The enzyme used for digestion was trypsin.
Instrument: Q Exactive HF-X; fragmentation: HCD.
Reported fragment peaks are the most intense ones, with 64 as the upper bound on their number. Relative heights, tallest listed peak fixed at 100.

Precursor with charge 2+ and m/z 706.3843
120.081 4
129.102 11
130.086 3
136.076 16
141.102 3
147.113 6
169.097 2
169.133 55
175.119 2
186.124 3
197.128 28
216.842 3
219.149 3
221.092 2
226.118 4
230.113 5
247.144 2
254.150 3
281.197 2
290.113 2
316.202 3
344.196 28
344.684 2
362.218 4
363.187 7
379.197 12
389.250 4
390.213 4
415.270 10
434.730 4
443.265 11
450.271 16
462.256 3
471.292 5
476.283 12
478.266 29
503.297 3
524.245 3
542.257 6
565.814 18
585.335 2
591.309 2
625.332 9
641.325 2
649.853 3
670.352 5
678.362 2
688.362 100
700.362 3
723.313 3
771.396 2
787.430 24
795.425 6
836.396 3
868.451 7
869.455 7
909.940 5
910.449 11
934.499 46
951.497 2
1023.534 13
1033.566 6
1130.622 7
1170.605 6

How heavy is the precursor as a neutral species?
1410.754 Da. Working: subtract the proton mass 1.00728 from the m/z, then multiply by 2.

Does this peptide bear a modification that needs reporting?
Modified: yes (cyclisation to pyroglutamate on the N-terminus and a diglycine remnant of ubiquitin on K11).

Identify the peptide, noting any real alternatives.
* [Gln->pyro-Glu]-QAVPVFVPDSK[GG]K	99%

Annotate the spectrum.
imm F 120.081 | y1-H2O 129.102 | y1-NH3 130.086 | y1 147.113 | internal-VP-CO 169.133 | internal-VP 197.128 | internal-VF-CO 219.149 | internal-VF 247.144 | a3 254.150 | internal-PVF 344.196 | b4 379.197 | y2 389.250 | internal-VPVF 443.265 | a5 450.271 | y3 476.283 | b5 478.266 | internal-PDSK[GG] 542.257 | y9^2 565.814 | y4 591.309 | b6 625.332 | y5-H2O 670.352 | y5 688.362 | y6 787.430 | y7 934.499 | y8 1033.566 | y9 1130.622

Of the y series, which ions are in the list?
y1, y2, y3, y4, y5, y6, y7, y8 and y9.

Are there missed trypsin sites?
No missed cleavages.

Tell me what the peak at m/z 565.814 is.
m/z 565.814 is due to y9^2, that is, the last 9 residues (PVFVPDSKK), charge 2+.

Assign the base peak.
At m/z 688.362: y5, corresponding to the last 5 residues (PDSKK), charge 1+.